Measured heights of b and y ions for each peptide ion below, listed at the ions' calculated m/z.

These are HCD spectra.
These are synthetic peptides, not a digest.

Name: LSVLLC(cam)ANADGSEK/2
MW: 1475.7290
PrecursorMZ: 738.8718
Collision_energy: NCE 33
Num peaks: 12
147.1128 297 y1
201.1234 499 b2
300.1918 860 b3
413.2758 224 b4
420.2089 377 y4
535.2358 232 y5
606.2729 145 y6
720.3159 182 y7
791.3530 380 y8
951.3836 999 y9
1064.4677 799 y10
1177.5518 439 y11

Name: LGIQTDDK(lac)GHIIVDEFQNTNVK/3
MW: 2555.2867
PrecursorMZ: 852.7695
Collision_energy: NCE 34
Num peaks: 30
147.1128 364 y1
171.1128 425 b2
246.1812 156 y2
284.1969 271 b3
360.2242 277 y3
412.2554 143 b4
461.2718 261 y4
513.3031 47 b5
569.2804 160 b10++
575.3148 360 y5
625.8224 54 b11++
703.3734 257 y6
850.4418 344 y7
907.4758 188 y15++
964.9893 208 y16++
979.4843 371 y8
1000.4946 53 b9
1022.5027 180 y17++
1073.0266 666 y18++
1094.5112 714 y9
1137.0559 149 y19++
1137.5535 405 b10
1193.5797 857 y10
1193.5979 857 y20++
1222.1086 250 y21++
1250.6376 127 b11
1306.6637 999 y11
1419.7478 388 y12
1556.8068 54 y13
1613.8282 148 y14

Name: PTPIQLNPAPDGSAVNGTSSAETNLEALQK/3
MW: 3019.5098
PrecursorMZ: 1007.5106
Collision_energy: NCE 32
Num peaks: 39
147.1128 346 y1
199.1077 61 b2
275.1714 384 y2
296.1605 94 b3
388.2554 392 y3
409.2445 270 b4
459.2926 698 y4
537.3031 373 b5
588.3351 473 y5
650.3872 919 b6
701.4192 300 y6
764.4301 999 b7
781.8865 48 y15++
815.4622 462 y7
861.4828 33 b8
916.5098 682 y8
932.5200 783 b9
996.4794 15 y20++
1029.5728 74 b10
1045.0059 479 y21++
1080.5244 26 y22++
1116.5895 460 y10
1129.0508 306 y23++
1144.5997 83 b11
1201.6212 52 b12
1203.6216 923 y11
1288.6532 19 b13
1290.6536 649 y12
1306.6436 35 y26++
1359.6903 257 b14
1391.7013 153 y13
1448.7228 189 y14
1458.7587 150 b15
1562.7656 260 y15
1572.8016 40 b16
1661.8341 63 y16
1732.8712 7 y17
1876.9247 11 y19
1904.9348 15 b20

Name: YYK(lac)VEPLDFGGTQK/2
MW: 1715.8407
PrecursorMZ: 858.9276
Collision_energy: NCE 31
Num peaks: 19
147.1128 42 y1
275.1714 26 y2
327.1339 130 b2
376.2191 36 y3
433.2405 90 y4
490.2620 220 y5
527.2500 999 b3
626.3184 52 b4
637.3304 275 y6
752.3574 114 y7
755.3610 26 b5
777.3959 10 y13++
785.8748 10 b13++
865.4414 66 y8
962.4942 886 y9
965.4979 13 b7
1091.5367 431 y10
1190.6052 308 y11
1390.7213 89 y12

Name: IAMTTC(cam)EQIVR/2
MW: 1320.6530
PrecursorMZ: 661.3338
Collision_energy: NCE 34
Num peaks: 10
175.1190 999 y1
185.1284 570 b2
274.1874 112 y2
387.2714 79 y3
515.3300 122 y4
644.3726 186 y5
804.4033 515 y6
905.4509 499 y7
1006.4986 328 y8
1137.5391 148 y9

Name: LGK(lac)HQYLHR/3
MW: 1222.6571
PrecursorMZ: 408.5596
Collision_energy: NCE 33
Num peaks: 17
156.5926 46 y2++
171.1128 44 b2
175.1190 882 y1
213.1346 26 y3++
312.1779 511 y2
358.6956 33 y5++
371.2289 84 b3
425.2619 484 y3
427.2250 774 y6++
508.2878 46 b4
527.2831 117 y7++
555.7938 414 y8++
588.3253 732 y4
636.3464 43 b5
716.3839 999 y5
799.4097 105 b6
853.4427 657 y6

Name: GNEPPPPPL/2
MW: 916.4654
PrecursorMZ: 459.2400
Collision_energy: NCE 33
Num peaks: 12
172.0717 592 b2
229.1547 999 y2
301.1143 106 b3
326.2074 957 y3
398.1670 168 b4
423.2602 850 y4
495.2198 437 b5
520.3130 494 y5
592.2725 279 b6
617.3657 134 y6
689.3253 49 b7
786.3781 71 b8

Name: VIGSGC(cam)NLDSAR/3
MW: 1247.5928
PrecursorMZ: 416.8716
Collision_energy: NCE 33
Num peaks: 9
175.1190 396 y1
213.1598 142 b2
246.1561 108 y2
333.1881 856 y3
414.2347 70 b5
448.2150 999 y4
561.2991 304 y5
574.2654 53 b6
675.3420 192 y6

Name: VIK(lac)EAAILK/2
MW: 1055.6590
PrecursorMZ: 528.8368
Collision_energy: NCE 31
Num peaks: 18
147.1128 228 y1
213.1598 306 b2
258.1812 1 y5++
260.1969 177 y2
373.2809 93 y3
413.2758 131 b3
422.7606 223 y7++
444.3181 83 y4
479.3026 327 y8++
515.3552 209 y5
542.3184 25 b4
613.3555 27 b5
644.3978 417 y6
684.3926 62 b6
797.4767 14 b7
844.5139 999 y7
910.5608 5 b8
957.5979 116 y8

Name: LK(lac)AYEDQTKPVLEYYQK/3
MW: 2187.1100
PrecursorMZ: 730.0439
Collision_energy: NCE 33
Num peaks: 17
147.1128 289 y1
275.1714 101 y2
314.2074 340 b2
339.1789 157 b5++
385.2445 189 b3
438.2347 124 y3
548.3079 25 b4
601.2980 132 y4
677.3505 350 b5
730.3406 59 y5
843.4247 63 y6
902.4436 999 y14++
937.9622 27 y15++
942.4931 25 y7
1021.4836 22 b8
1167.6409 30 y9
1268.6885 28 y10

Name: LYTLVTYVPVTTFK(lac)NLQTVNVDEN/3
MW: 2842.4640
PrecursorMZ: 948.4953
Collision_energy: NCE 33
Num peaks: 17
133.0608 999 y1
262.1034 186 y2
277.1547 407 b2
377.1303 321 y3
378.2024 636 b3
476.1987 80 y4
491.2864 179 b4
590.2416 127 y5
590.3548 161 b5
689.3101 21 y6
691.4025 136 b6
790.3577 25 y7
854.4658 145 b7
918.4163 22 y8
953.5342 144 b8
1184.6436 195 b20++
1498.8192 48 b13

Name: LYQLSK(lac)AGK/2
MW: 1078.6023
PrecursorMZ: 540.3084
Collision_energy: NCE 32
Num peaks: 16
147.1128 102 y1
204.1343 218 y2
275.1714 310 y3
277.1547 420 b2
281.6634 51 y5++
405.2133 232 b3
475.2875 256 y4
483.7664 34 y8++
518.2973 33 b4
562.3195 686 y5
605.3293 3 b5
675.4036 772 y6
803.4622 999 y7
805.4454 11 b6
876.4825 2 b7
966.5255 268 y8

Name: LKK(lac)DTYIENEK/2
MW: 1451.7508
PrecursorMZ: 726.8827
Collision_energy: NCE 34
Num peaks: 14
147.1128 393 y1
242.1863 286 b2
276.1554 98 y2
390.1983 383 y3
442.3024 213 b3
519.2409 315 y4
557.3293 83 b4
632.3250 194 y5
670.3406 321 y10++
795.3883 140 y6
821.4404 124 b6
896.4360 301 y7
1011.4630 507 y8
1211.5790 999 y9